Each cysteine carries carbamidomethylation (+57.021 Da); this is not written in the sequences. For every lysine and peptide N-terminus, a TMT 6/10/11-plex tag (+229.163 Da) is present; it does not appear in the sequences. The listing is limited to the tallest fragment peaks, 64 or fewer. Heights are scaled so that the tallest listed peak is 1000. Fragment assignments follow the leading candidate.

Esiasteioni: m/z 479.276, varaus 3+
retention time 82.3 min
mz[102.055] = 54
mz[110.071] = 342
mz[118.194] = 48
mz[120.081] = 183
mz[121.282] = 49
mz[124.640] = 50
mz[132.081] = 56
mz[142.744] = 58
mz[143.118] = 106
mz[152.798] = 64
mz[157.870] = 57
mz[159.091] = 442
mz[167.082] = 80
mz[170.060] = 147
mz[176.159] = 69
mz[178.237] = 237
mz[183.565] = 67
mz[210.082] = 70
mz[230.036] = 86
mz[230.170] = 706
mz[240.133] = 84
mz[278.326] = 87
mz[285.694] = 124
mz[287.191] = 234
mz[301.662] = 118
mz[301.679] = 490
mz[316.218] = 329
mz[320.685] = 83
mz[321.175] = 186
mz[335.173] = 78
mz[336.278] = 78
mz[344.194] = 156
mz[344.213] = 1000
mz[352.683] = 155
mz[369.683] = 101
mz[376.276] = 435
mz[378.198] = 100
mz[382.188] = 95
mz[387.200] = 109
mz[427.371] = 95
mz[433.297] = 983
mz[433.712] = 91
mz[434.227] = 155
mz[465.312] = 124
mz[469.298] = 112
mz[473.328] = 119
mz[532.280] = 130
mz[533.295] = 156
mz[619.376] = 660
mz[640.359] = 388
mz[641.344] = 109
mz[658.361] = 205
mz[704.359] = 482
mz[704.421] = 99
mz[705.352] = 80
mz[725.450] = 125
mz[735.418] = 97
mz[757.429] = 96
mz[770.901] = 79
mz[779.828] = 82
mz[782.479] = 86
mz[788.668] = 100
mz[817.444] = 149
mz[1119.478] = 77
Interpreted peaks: {"433.297": "y2", "230.170": "tag ion", "619.376": "y3", "301.679": "y3-NH3 2+", "704.359": "b5", "159.091": "immonium W", "376.276": "y1", "640.359": "b5-CH4SO", "287.191": "b1", "533.295": "b3", "434.227": "b2", "817.444": "b6", "469.298": "b3-CH4SO"}
Suggested sequence: GM(+15.99)VNGLWGK
Estimated confidence: secure
Not ruled out: none
PTMs: oxidation on M2
Chemical formula: C59[13C]8H108N14[15N]2O16S
Monoisotopic mass: 1434.8059 Da
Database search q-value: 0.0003
Protein match: Globin A1 (GLNA1, M3WVZ4)
Precursor neutral mass: 1434.806 Da

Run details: Sampled organism(s): Felis catus. Sample details: material: kidney medulla. The proteins had been digested by trypsin. The mass spectrometer used for acquisition was Orbitrap Fusion Lumos.